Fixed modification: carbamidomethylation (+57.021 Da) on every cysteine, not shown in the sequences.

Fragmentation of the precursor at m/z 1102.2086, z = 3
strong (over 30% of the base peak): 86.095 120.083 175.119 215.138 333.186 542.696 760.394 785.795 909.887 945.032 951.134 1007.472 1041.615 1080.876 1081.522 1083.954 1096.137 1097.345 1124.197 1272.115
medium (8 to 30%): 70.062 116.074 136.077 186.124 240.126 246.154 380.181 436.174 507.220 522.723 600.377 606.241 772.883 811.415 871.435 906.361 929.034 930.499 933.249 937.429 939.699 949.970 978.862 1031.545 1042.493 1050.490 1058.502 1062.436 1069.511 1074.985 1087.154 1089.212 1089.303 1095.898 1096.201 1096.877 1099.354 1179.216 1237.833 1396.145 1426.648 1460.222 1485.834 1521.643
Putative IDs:
1. IRDFLDGLPEALEEYHDM[Oxidation]ITSNEILQAR [90%]
Modified residues: oxidation on M18 | Monoisotopic mass: 3303.6082 Da | Precursor error: -1.3 ppm | Bond coverage: 8 of 27 | Taxon: Haloferax mediterranei
Matched peaks:
- P immonium, 70.062
- L/I immonium, 86.095
- F immonium, 120.083
- Y immonium, 136.077
- y(1), 175.119
- y(2), 246.154
- y(5), 600.377
- b(6), 760.394
- b(8), 930.499
- b(16)++, 949.970
- b(17)++, 1007.472
- y(9), 1031.545
- p-CH4SO+++, 1080.876
- p-H2O+++, 1096.201

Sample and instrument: Origin (species): Haloferax mediterranei ATCC 33500. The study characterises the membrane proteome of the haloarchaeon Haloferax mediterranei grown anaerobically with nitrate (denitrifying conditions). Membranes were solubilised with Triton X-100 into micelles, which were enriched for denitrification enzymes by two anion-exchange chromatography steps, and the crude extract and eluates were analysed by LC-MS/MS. Recorded for this sample: strain: R-4 (ATCC 33500); material: membrane fraction (detergent micelles); genotype: wild type; treatment: anaerobic with 50 mM nitrate (denitrifying); time: 6 days anaerobic incubation; medium: 20% salt water with 0.5% yeast extract; extract: Triton X-100 solubilised membrane proteins; method: reversed-phase peptide LC, positive ESI QTOF, Auto MS/MS. Proteolysis was carried out with trypsin. The spectra were recorded with CID fragmentation.